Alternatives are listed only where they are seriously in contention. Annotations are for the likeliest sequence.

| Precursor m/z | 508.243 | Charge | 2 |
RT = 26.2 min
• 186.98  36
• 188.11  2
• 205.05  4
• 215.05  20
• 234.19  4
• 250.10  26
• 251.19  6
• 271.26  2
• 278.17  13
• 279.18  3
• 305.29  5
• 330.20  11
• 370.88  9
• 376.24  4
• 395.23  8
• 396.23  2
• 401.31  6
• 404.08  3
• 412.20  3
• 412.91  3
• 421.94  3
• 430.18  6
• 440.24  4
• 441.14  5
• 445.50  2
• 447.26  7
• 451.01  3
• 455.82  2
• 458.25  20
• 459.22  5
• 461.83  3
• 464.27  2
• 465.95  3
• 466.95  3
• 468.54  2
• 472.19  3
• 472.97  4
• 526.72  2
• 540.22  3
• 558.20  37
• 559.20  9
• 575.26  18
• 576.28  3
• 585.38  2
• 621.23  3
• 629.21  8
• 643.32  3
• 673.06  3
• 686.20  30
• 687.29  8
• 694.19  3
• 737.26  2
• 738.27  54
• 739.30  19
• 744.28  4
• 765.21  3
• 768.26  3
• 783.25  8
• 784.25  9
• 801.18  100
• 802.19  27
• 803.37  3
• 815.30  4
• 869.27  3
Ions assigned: 234.19 y(2)+, 250.10 a(2)+, 278.17 b(2)+, 305.29 y(3)+, 376.24 y(4)+, 430.18 y(5)-NH3+, 441.14 b(3)+, 447.26 y(5)+, 575.26 y(6)+, 576.28 y(6)+ iso1, 694.19 b(6)-NH3+, 738.27 y(7)+, 739.30 y(7)+ iso1, 765.21 b(7)-NH3+, 869.27 b(8)+
Ranked matches: {"[Carbamidomethyl]-GYYQAAASK": "75%"}

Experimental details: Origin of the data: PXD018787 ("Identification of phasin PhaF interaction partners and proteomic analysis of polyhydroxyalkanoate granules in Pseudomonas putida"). The specimen is from Pseudomonas putida KT2440. Experimental condition: strain: KT2440; material: PHA granules; medium: M63 nitrogen-limited minimal medium with 15 mM sodium octanoate; time: 24 hours; extract: glycerol gradient granule isolation. Proteolytic enzyme: trypsin. Acquired on LTQ Orbitrap Velos with CID. Fragment tolerance: 0.5 m/z.